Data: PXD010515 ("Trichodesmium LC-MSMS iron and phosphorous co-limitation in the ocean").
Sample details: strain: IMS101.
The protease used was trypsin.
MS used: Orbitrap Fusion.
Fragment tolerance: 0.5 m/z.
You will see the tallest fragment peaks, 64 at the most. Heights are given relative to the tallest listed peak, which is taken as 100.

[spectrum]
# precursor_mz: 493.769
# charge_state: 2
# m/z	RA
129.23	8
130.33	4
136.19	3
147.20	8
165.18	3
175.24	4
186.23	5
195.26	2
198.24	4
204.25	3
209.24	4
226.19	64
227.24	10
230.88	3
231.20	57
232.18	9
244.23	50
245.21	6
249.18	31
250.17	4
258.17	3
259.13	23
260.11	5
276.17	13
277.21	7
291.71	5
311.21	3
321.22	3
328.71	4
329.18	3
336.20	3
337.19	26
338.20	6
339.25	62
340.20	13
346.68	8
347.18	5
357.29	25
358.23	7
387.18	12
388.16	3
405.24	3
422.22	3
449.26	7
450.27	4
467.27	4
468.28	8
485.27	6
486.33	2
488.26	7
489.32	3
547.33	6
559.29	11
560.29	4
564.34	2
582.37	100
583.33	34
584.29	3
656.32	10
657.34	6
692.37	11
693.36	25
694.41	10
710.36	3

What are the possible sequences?
EFQPQLPK - 99%

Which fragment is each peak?
| m/z | ion |
|---|---|
| 147.20 | y1 +K |
| 244.23 | y2 +P |
| 357.29 | y3 +L |
| 582.37 | y5 +PQ |
| 405.24 | b3 +EFQ |
| 226.19 | y2-18 |
| 339.25 | y3-18 |
| 468.28 | y4-17 |
| 693.36 | y6-17 |
| 259.13 | b2-18 |
| 387.18 | b3-18 |
| 249.18 | a2 |
| 358.23 | y3 M+1 |
| 583.33 | y5 M+1 |
| 694.41 | y6-17 M+1 |

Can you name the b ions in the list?
b3.

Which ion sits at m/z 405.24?
Peak at m/z 405.24, assigned b3: the first 3 residues (EFQ), charge 1+.

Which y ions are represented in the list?
y1, y2, y3 and y5.

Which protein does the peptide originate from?
Uncharacterized protein (Tery_4593, Q10W05), residues 196 to 203.